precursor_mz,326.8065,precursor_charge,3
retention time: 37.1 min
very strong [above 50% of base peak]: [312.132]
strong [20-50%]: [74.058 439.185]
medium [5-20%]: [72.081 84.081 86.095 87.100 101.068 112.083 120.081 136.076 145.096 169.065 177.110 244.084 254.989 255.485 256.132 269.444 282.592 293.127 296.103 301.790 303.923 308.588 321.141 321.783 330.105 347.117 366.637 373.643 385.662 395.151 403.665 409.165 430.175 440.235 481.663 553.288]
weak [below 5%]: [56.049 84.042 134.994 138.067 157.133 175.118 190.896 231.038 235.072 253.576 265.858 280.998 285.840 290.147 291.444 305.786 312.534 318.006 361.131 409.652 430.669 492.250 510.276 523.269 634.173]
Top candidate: TALEMGYR plus a calcium ion in place of two protons (+37.947 Da), site not determined (prob. 90%)
Fragment assignments:
* 86.095 = L/I immonium
* 136.076 = Y immonium
* 145.096 = a2
* 175.118 = y1
* 269.444 = y6³⁺
* 347.117 = y5²⁺
* 395.151 = y6-NH3²⁺
* 403.665 = y6²⁺
* 430.175 = y7-H2O²⁺
* 430.669 = y7-NH3²⁺
* 439.185 = y7²⁺

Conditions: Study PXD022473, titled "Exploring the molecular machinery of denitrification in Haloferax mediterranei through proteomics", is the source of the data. The biological source of the sample is Haloferax mediterranei ATCC 33500. Experimental condition: strain: R-4 (ATCC 33500); material: membrane fraction (detergent micelles); genotype: wild type; treatment: anaerobic with 50 mM nitrate (denitrifying); time: 6 days anaerobic incubation; medium: 20% salt water with 0.5% yeast extract; extract: Triton X-100 solubilised membrane proteins; method: reversed-phase peptide LC, positive ESI QTOF, Auto MS/MS. The sample was digested using trypsin. These are CID spectra.